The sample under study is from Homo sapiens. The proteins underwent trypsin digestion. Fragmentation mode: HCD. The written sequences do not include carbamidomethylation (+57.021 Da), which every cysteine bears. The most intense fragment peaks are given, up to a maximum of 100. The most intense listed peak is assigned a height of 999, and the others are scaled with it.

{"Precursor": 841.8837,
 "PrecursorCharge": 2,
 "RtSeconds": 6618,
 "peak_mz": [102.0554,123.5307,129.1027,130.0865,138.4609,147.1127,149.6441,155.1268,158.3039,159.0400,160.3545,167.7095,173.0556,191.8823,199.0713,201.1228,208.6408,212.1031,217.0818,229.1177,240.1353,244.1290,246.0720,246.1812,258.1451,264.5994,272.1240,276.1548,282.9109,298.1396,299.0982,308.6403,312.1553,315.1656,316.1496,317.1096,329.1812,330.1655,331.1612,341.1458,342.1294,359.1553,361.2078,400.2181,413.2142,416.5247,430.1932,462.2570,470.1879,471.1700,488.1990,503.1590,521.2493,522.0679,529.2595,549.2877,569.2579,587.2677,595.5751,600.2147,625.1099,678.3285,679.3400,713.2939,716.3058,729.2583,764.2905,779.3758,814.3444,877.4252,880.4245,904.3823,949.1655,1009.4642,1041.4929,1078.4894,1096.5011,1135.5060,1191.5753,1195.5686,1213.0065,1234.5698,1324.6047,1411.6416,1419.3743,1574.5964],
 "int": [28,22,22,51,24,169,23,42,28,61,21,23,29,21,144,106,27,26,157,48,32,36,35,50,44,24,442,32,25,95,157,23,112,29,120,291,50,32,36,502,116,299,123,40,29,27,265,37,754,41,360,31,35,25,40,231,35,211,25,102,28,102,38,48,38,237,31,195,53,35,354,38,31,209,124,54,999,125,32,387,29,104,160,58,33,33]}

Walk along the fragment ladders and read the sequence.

The neutral mass of the precursor (m/z 841.8837, 2+) is 1681.753 Da.

From a start of water plus a proton (19.018), the y ions read from the C-terminal end:
y1 147.1127: +128.0949 = K
y2 246.1812: +99.0685 = V
y3 361.2078: +115.0266 = D
y4 462.2570: +101.0492 = T
y5 549.2877: +87.0307 = S
y6 678.3285: +129.0408 = E
y7 779.3758: +101.0473 = T
y8 880.4245: +101.0487 = T
y9 1009.4642: +129.0397 = E
y10 1096.5011: +87.0369 = S
y11 1195.5686: +99.0675 = V
y12 1324.6047: +129.0361 = E
y13 1411.6416: +87.0369 = S
Going from the last y ion to the whole peptide (MH+): 271.12 = a gap (could be D + R, in either order)

Take a proton (1.007) as the start and read the b series from the N-terminus:
b1 159.0400: +158.0327 = D with the terminal +43.01
b2 272.1240: +113.0840 = L/I
b3 359.1553: +87.0313 = S
b4 488.1990: +129.0437 = E
b5 587.2677: +99.0687 = V
b(n) 904.3823: +317.1146 = a gap (could be M + W, in either order)

Matched peptide: (+43.01)-DLSEVSETTESTDVK. Calculated mass: 1681.753 Da. Telling L from I takes more than these masses.

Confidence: 99%
Peak labels:
| m/z | ion |
|---|---|
| 102.0554 | E immonium |
| 129.1027 | y1-H2O |
| 130.0865 | y1-NH3 |
| 147.1127 | y1 |
| 159.0400 | b1 |
| 199.0713 | int. SE-H2O |
| 201.1228 | int. LS |
| 217.0818 | int. SE |
| 229.1177 | int. EV |
| 244.1290 | a2 |
| 246.1812 | y2 |
| 272.1240 | b2 |
| 298.1396 | int. SEV-H2O |
| 312.1553 | int. LSE-H2O |
| 316.1496 | int. SEV |
| 330.1655 | int. LSE |
| 331.1612 | a3 |
| 341.1458 | b3-H2O |
| 359.1553 | b3 |
| 361.2078 | y3 |
| 462.2570 | y4 |
| 470.1879 | b4-H2O |
| 488.1990 | b4 |
| 549.2877 | y5 |
| 569.2579 | b5-H2O |
| 587.2677 | b5 |
| 678.3285 | y6 |
| 779.3758 | y7 |
| 880.4245 | y8 |
| 904.3823 | b8 |
| 1009.4642 | y9 |
| 1078.4894 | y10-H2O |
| 1096.5011 | y10 |
| 1195.5686 | y11 |
| 1324.6047 | y12 |
| 1411.6416 | y13 |